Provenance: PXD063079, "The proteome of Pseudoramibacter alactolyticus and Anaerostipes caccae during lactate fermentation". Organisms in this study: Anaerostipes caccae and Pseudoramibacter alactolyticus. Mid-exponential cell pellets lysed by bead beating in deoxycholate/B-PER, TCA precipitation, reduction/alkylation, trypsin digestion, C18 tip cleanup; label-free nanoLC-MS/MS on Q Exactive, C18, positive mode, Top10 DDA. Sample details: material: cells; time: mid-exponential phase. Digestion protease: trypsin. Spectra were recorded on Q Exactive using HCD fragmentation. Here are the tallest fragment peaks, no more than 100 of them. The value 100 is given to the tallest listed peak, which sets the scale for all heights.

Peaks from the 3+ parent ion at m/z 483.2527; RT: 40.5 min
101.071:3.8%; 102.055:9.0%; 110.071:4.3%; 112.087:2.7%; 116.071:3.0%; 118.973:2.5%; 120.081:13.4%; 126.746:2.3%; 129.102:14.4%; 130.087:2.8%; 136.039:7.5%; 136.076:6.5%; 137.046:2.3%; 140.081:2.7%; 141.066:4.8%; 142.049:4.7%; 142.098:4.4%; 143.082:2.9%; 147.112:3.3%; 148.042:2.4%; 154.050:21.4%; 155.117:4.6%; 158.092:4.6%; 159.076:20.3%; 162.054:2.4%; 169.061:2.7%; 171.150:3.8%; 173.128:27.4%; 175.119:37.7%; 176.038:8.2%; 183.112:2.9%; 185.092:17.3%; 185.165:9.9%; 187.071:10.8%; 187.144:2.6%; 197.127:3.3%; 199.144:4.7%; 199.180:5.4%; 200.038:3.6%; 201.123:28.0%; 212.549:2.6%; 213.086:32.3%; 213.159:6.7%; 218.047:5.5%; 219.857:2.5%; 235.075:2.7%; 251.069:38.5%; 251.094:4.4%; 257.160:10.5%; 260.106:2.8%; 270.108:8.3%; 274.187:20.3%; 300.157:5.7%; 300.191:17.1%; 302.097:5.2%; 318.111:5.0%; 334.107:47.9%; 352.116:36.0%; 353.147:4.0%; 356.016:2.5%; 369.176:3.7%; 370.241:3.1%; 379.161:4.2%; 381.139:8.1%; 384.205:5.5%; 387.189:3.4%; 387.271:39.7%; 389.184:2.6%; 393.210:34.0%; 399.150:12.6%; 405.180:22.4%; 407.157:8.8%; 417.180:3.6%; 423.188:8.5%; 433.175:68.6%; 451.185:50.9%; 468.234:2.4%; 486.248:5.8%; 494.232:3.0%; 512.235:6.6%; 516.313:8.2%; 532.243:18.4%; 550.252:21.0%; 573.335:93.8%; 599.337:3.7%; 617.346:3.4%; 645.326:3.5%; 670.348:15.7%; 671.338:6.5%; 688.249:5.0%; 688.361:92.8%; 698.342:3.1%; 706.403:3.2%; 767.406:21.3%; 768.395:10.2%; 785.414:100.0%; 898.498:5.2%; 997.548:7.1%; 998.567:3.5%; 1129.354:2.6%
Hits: {"SM[+31.9898]TVVLPDGEIVR": "probable"}
Modified residues: dioxidation on M2
Formula: C61H106N16O22S
Theoretical neutral mass: 1446.7388 Da
Error: -1.8 ppm
Intensity explained: 79%
Species: Pseudoramibacter alactolyticus
Measured neutral mass: 1446.736 Da
Residues the ladder does not order: S1-M2
Annotated peaks: 102.055 Imm-E, 112.087 Imm-R-NH3, 158.092 y1-NH3, 159.076 int GE-CO, 169.061 int GE-H2O, 171.150 int VV-CO, 173.128 int TV-CO, 175.119 y1, 183.112 int TV-H2O, 185.092 int PD-CO, 185.165 int VL-CO, 187.071 int GE, 199.144 int VV, 201.123 int TV, 213.086 int PD, 213.159 int VL, 251.069 b2, 257.160 y2-NH3, 270.108 int PDG, 274.187 y2, 300.157 int GEI, 300.191 int TVV, 302.097 int DGE, 334.107 b3-H2O, 352.116 b3, 370.241 y3-NH3, 384.205 y7-H2O²⁺, 387.271 y3, 393.210 y7²⁺, 399.150 int PDGE, 423.188 a4, 433.175 b4-H2O, 451.185 b4, 512.235 int PDGEI, 516.313 y4, 532.243 b5-H2O, 550.252 b5, 573.335 y5, 645.326 b6-H2O, 670.348 y6-H2O, 671.338 y6-NH3, 688.361 y6, 767.406 y7-H2O, 768.395 y7-NH3, 785.414 y7, 898.498 y8